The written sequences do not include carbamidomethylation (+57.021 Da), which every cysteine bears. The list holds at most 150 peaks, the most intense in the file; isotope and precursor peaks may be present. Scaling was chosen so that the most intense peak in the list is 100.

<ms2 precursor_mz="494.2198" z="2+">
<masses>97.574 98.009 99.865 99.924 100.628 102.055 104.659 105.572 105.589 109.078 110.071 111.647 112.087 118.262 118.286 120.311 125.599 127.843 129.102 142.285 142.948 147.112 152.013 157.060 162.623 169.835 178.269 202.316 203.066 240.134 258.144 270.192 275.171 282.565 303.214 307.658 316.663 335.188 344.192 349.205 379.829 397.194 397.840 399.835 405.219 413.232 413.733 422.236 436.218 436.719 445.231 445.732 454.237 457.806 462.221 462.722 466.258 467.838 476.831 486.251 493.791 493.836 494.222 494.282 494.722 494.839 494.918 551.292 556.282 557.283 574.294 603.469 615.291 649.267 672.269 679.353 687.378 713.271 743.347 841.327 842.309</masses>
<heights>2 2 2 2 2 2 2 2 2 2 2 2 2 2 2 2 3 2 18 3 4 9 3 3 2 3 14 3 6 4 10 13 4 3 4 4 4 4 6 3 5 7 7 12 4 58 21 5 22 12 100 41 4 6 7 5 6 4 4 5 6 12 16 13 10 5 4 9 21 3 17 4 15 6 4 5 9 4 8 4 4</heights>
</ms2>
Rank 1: RLS(ph)M(ox)EQK
Est. probability: 99%
Could also be: n/a
Molecular formula: C36H67N12O16PS | Calculated monoisotopic mass: 986.4256 Da | Share of listed intensity explained: 41% | Bonds covered: 3 of 6 | Measured neutral mass: 986.425 Da | Residues whose order the peaks leave open: R1-L2, S3-E5
Marked peaks: 102.055 = E immonium; 112.087 = R-17 immonium; 129.102 = y1-18; 147.112 = y1; 258.144 = y2-17; 270.192 = b2; 275.171 = y2; 445.231 = p-98(2+); 445.732 = p-98(2+)+i; 462.221 = p-64(2+); 462.722 = p-64(2+)+i; 486.251 = b4-98; 494.222 = p(2+); 494.722 = p(2+)+i; 615.291 = b5-98; 649.267 = b5-64; 713.271 = b5; 743.347 = b6-98; 841.327 = b6

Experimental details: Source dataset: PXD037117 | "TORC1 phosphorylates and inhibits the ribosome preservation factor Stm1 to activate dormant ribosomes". Organisms in this study: Saccharomyces cerevisiae and Homo sapiens. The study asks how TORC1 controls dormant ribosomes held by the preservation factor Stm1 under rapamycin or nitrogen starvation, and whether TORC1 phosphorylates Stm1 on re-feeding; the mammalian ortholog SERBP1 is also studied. The spectra were recorded on Orbitrap Fusion Lumos.